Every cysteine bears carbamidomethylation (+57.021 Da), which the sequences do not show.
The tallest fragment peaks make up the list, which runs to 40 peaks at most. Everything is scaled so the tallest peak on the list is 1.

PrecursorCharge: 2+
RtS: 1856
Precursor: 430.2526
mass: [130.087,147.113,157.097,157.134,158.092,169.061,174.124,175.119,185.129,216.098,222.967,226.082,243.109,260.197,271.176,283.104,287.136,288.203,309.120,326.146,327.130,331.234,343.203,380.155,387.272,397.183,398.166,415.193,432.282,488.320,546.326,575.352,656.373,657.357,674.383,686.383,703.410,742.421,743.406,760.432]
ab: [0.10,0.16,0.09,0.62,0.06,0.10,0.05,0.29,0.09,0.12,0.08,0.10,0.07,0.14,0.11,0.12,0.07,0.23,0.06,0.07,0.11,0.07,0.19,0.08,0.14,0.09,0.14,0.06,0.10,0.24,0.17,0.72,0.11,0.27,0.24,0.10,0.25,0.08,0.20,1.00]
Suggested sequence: VGQSTVLR, secure, 99%
Chemical formula: C36H66N12O12
Monoisotopic mass: 858.4923 Da
Precursor error: -1.9 ppm
Share of listed intensity explained: 54%
Cleavages seen: 7 of 7
From protein: Cytosol aminopeptidase domain-containing protein (KK1_024504, A0A151SFR0)
Position in protein: 127-134
Species: Cajanus cajan
Precursor neutral mass: 858.491 Da
Residues whose order the peaks leave open: none
Assignments: 760.432: y7 | 575.352: y5 | 175.119: y1 | 703.410: y6 | 488.320: y4 | 288.203: y2 | 743.406: y7-NH3 | 343.203: y6-H2O 2+ | 387.272: y3 | 216.098: internal-QS | 271.176: y2-NH3 | 686.383: y6-NH3 | 157.097: b2 | 742.421: y7-H2O | 158.092: y1-NH3

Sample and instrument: This sample is of Cajanus cajan origin. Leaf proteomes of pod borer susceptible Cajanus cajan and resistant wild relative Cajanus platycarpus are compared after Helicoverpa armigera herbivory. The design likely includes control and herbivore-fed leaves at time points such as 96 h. Sample details: material: leaf. The digesting enzyme was trypsin. Spectra were acquired on Q Exactive HF.